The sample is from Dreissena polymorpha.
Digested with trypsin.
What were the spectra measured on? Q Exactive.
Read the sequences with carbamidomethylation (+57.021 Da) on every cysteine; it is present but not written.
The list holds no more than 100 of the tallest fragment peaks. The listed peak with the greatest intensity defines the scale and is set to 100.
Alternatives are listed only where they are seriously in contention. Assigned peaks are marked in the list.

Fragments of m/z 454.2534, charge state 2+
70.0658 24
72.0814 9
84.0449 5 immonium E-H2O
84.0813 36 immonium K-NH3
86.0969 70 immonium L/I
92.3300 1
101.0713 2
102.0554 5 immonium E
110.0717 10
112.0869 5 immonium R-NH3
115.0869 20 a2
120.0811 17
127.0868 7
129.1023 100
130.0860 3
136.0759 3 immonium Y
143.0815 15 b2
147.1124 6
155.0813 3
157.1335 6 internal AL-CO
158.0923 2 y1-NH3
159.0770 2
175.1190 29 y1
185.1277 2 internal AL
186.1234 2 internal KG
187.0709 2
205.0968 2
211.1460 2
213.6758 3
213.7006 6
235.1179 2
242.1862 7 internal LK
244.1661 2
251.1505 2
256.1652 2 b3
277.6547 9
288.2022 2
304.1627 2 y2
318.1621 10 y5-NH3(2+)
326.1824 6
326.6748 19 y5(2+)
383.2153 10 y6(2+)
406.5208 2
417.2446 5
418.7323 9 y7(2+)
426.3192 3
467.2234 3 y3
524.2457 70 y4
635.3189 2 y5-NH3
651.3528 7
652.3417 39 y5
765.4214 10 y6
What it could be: {"AALKGYER": 0.99}
Mods: none; Formula: C40H66N12O12; Intensity explained: 62%; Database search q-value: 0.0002; Source protein: alpha-mannosidase (DPMN_035724, A0A9D4M9P2)